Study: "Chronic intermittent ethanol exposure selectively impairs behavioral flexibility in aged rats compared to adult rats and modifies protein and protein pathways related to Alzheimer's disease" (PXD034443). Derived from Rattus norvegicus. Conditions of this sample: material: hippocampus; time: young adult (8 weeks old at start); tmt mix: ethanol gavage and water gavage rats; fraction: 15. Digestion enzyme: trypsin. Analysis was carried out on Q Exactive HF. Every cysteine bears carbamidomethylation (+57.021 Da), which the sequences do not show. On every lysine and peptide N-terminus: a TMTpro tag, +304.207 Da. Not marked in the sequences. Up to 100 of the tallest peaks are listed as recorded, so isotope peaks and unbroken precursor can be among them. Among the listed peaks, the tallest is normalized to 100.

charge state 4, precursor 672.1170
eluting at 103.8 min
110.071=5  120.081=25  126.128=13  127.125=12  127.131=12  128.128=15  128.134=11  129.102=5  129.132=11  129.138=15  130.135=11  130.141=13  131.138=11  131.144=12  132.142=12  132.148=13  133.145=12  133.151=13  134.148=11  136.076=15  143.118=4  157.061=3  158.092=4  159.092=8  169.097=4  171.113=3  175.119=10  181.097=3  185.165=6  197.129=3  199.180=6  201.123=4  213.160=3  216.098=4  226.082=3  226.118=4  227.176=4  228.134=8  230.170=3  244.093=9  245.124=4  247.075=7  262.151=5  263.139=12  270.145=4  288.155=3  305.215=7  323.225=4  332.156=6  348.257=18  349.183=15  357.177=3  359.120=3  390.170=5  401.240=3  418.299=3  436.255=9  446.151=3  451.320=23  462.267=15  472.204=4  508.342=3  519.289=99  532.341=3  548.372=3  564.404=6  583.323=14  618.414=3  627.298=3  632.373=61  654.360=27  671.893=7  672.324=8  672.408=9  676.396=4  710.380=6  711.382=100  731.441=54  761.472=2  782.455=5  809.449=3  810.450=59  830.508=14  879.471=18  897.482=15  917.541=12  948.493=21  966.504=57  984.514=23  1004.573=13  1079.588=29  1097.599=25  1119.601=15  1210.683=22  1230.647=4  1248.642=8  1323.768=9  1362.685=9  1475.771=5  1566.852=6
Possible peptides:
#1 MFAGVSSIILNEDSSVVLGISSR [high]
Chemical formula: C111[13C]7H198N28[15N]2O38S
Calculated mass: 2684.4380 Da
Order not fixed by the main ion series: none
Marked peaks: 175.119 y1 +R; 262.151 y2 +S; 349.183 y3 +S; 462.267 y4 +I; 519.289 y5 +G; 632.373 y6 +L; 731.441 y7 +V; 830.508 y8 +V; 917.541 y9 +S; 1004.573 y10 +S; 1119.601 y11 +D; 1248.642 y12 +E; 1362.685 y13 +N; 1475.771 y14 +L; 436.255 b1 +M; 583.323 b2 +F; 654.360 b3 +A; 711.382 b4 +G; 810.450 b5 +V; 897.482 b6 +S; 984.514 b7 +S; 1097.599 b8 +I; 1210.683 b9 +I; 1323.768 b10 +L; 1566.852 b12 +NE; 158.092 y1-17; 245.124 y2-17; 332.156 y3-17; 879.471 b6-18; 966.504 b7-18; 1079.588 b8-18; 782.455 a5; 143.118 LG-28 internal; 171.113 LG internal; 185.165 VL-28 internal; 199.180 II-28 internal; 201.123 SI internal; 213.160 VL internal; 216.098 NE-28 internal; 226.082 NE-18 internal; 227.176 II internal; 228.134 LN internal; 244.093 NE internal; 270.145 SSI-18 internal; 288.155 SSI internal; 357.177 LNE internal; 359.120 NED internal; 401.240 SSII internal; 446.151 NEDS internal; 472.204 LNED internal; 120.081 immonium F; 305.215 cleaved tag; 126.128 reporter; 127.125 reporter; 127.131 reporter; 128.128 reporter; 128.134 reporter; 129.132 reporter; 129.138 reporter; 130.135 reporter; 130.141 reporter; 131.138 reporter; 131.144 reporter; 132.142 reporter; 132.148 reporter; 133.145 reporter; 133.151 reporter; 134.148 reporter